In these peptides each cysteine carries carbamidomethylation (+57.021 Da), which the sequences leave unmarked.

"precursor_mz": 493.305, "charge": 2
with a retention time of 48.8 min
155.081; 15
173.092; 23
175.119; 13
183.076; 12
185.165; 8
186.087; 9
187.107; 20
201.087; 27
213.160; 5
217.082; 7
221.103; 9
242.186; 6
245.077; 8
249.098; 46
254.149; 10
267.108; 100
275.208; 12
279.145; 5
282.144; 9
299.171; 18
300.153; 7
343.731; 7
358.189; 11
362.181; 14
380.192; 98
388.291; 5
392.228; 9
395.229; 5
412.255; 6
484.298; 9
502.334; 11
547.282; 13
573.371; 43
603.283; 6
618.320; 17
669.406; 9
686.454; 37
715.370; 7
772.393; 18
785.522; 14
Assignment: EAVLANLKK
Confidence in the match: 99%
Formula: C44H80N12O13; Monoisotopic mass: 984.5968 Da; Bonds covered: 6 of 8; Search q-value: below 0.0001; From protein: Iron-sulfur cluster carrier protein (SPO1803, Q5LSG5); Order not shown by the fragments: E1-A2
Assignments: a2 173.09; b2-H2O 183.08; b2 201.09; y2 275.21; b3-H2O 282.14; int. LAN 299.17; b3 300.15; y6++ 343.73; y3 388.29; b4-H2O 395.23; int. LANL 412.26; precursor-H2O++ 484.30; y4 502.33; y5 573.37; y6 686.45; y7 785.52
Further peaks fit a co-eluting peptide: DVGPAGDSLR [z=2] - y1 175.12; y5 547.28; y6 618.32; y7 715.37; y8 772.39

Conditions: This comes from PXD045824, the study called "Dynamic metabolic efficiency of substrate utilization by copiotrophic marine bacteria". The study covers Alteromonas macleodii and Ruegeria pomeroyi DSS-3. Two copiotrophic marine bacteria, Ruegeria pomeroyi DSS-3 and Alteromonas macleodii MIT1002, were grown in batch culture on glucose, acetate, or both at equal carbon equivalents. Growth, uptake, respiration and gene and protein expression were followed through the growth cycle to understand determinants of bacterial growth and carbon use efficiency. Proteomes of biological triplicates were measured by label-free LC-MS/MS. Sample conditions: strain: DSS-3; material: cells; medium: acetate. The protease here was trypsin. The instrument in this experiment was Orbitrap Fusion.